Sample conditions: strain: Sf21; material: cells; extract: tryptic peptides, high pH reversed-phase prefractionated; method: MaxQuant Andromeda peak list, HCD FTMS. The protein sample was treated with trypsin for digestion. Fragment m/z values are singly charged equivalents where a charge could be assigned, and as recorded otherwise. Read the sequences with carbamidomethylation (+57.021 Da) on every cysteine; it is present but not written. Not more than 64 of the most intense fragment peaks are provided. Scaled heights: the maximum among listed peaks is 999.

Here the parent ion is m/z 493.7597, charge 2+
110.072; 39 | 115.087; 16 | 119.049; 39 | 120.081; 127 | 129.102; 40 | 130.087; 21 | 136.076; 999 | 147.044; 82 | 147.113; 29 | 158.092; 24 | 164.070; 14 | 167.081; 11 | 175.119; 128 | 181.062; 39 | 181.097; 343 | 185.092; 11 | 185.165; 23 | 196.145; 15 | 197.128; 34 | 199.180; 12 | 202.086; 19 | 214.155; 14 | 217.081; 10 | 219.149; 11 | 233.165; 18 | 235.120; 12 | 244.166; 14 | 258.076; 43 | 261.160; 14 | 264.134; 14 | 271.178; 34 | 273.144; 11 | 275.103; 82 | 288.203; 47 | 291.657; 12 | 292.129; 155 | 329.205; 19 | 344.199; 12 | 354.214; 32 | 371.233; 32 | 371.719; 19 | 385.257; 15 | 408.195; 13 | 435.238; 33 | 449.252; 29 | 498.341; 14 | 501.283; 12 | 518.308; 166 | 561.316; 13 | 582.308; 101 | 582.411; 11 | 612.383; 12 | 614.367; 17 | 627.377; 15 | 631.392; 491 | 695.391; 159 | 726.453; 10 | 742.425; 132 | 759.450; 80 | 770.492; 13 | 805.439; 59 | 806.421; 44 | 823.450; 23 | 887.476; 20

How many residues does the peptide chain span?
Number of residues: 7.

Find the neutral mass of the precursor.
From (m/z − 1.00728) × 2 we get 985.505 Da.

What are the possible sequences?
YQLFM[Oxidation]LR [very high]

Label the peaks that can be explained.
[(136.08, "immonium Y"), (631.39, "y5-CH4SO"), (518.31, "y4-CH4SO"), (695.39, "y5"), (292.13, "b2"), (175.12, "y1"), (120.08, "immonium F"), (582.31, "y4"), (275.10, "b2-NH3"), (759.45, "y6-CH4SO"), (288.20, "y2"), (806.42, "y6-NH3"), (271.18, "y2-NH3"), (435.24, "y3"), (158.09, "y1-NH3"), (823.45, "y6"), (233.17, "int. LF-CO"), (261.16, "int. LF"), (264.13, "a2"), (408.20, "int. LFM[Oxidation]"), (291.66, "y4²⁺")]

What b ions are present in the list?
b2.

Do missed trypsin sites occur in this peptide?
No.

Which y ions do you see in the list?
y1, y2, y3, y4, y5 and y6.